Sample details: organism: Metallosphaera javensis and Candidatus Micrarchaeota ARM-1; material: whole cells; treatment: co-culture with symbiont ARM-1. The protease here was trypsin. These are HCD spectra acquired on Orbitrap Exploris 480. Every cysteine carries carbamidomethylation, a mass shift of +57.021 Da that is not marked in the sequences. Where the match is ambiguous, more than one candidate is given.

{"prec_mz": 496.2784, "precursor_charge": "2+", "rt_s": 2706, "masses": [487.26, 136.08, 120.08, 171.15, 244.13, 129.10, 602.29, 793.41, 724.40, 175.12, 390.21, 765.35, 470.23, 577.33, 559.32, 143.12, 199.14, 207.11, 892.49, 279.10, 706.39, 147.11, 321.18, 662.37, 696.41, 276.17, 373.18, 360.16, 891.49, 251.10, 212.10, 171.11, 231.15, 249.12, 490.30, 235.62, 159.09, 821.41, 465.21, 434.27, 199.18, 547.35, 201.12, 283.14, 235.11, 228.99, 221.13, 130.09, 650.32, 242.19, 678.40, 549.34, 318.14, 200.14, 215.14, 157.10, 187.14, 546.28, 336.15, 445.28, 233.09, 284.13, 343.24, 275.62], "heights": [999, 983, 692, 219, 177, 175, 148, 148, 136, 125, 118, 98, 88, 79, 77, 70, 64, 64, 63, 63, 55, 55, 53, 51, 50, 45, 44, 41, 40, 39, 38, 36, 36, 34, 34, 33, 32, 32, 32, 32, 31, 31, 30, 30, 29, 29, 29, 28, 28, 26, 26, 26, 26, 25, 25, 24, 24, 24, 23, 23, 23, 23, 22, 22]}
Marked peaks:
- y1, 147.11
- y3, 321.18
- y4, 434.27
- y5, 547.35
- y6, 662.37
- y7, 793.41
- y8, 892.49
- b2, 199.14
- y1-H2O, 129.10
- y1-NH3, 130.09
- a2, 171.15
Potential peptides:
1) VVMDILSSK (prob. 0.90)
Mods: none | Elemental formula: C43H78N10O14S | Theoretical neutral mass: 990.5420 Da | Precursor error: +0.3 ppm | Explained intensity: 15% | Cleavages seen: 7 of 8 | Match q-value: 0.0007 | Order not fixed by the main ion series: none